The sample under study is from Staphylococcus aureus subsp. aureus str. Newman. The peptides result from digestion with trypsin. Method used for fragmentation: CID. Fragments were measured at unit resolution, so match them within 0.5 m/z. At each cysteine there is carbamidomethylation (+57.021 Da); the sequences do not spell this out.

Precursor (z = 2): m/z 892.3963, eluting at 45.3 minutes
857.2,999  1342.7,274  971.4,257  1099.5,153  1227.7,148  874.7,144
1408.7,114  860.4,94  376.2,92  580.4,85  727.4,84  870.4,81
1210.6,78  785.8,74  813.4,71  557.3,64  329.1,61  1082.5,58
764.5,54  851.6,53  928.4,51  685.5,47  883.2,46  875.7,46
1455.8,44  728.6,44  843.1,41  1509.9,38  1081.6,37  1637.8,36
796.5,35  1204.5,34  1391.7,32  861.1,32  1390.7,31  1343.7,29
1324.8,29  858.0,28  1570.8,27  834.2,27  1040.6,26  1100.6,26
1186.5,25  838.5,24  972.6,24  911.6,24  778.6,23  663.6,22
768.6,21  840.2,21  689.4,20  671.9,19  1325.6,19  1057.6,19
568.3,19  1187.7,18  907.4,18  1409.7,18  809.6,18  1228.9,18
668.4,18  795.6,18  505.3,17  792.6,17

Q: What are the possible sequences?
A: VNDLDQQDEM[+15.9949]GFTQK
P(correct): 99%
Competing matches: -

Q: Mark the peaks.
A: b3 at 329.1; y3 at 376.2; b5 at 557.3; y5 at 580.4; b6-NH3 at 668.4; b6 at 685.5; y6 at 727.4; y13++ at 785.8; b7-NH3 at 796.5; b7 at 813.4; y7-H2O at 838.5; y14++ at 843.1; b8-NH3 at 911.6; b8 at 928.4; y8 at 971.4; y8 iso1 at 972.6; b9-NH3 at 1040.6; b9 at 1057.6; y9-H2O at 1081.6; y9-NH3 at 1082.5; y9 at 1099.5; y9 iso1 at 1100.6; b10-H2O at 1186.5; b10 at 1204.5; y10-NH3 at 1210.6; y10 at 1227.7; y10 iso1 at 1228.9; y11 at 1342.7; y11 iso1 at 1343.7; b12-H2O at 1390.7; b12-NH3 at 1391.7; b12 at 1408.7; b12 iso1 at 1409.7; y12 at 1455.8; y13 at 1570.8; b14 at 1637.8

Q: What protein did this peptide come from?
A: DNA ligase (ligA, A6QID2), residues 284 to 298.

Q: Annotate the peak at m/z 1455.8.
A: Assignment for m/z 1455.8: y12, i.e. the last 12 residues (LDQQDEMGFTQK), charge 1+.

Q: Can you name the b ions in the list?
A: b3, b5, b6, b7, b8, b9, b10, b12 and b14.

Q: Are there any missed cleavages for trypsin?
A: No.